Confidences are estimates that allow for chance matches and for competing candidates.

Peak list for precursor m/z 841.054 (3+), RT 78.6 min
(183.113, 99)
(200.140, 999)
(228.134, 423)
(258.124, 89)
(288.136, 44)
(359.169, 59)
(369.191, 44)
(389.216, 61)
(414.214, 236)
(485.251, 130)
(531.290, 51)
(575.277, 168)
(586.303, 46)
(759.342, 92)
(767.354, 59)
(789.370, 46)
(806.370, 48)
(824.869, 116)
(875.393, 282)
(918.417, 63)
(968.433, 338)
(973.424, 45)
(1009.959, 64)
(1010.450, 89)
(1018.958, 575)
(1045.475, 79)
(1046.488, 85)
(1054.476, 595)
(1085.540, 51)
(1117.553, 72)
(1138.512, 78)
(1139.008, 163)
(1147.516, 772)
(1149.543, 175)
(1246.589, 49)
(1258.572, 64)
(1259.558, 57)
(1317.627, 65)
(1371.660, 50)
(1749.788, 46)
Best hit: NIWATWTDTDAEAKEEEAANQK - confident, 99%
PTMs: none
Molecular formula: C108H161N29O41
Theoretical neutral mass: 2520.1405 Da
Intensity explained: 84%
Bonds covered: 14 of 21
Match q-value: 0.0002
Residues whose order the peaks leave open: N1-I2, T9-D10, A13-K14, N20-K22
Assignments:
200.14  a(2)
228.13  b(2)
258.12  internal WA
288.14  internal TW
389.22  y(3)
414.21  b(3)
485.25  b(4)
531.29  y(5)
586.30  b(5)
767.35  y(14) 2+
789.37  y(7)
824.87  y(15) 2+
875.39  y(16) 2+
918.42  y(8)
968.43  y(17) 2+
1009.96  y(18)-H2O 2+
1010.45  y(18)-NH3 2+
1018.96  y(18) 2+
1045.48  y(19)-H2O 2+
1054.48  y(19) 2+
1117.55  y(10)
1138.51  y(20)-H2O 2+
1139.01  y(20)-NH3 2+
1147.52  y(20) 2+
1246.59  y(11)
1317.63  y(12)
1749.79  y(16)

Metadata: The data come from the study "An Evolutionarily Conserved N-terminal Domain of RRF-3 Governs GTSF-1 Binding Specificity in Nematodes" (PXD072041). The study's record names Caenorhabditis briggsae and Pristionchus pacificus. Sample details: material: whole animals (gravid adults); genotype: wild type; treatment: IgG control (rabbit IgG); time: adult; extract: immunoprecipitation. For digestion, trypsin was used. The peptide ions were fragmented by HCD; the mass spectrometer was Q Exactive Plus.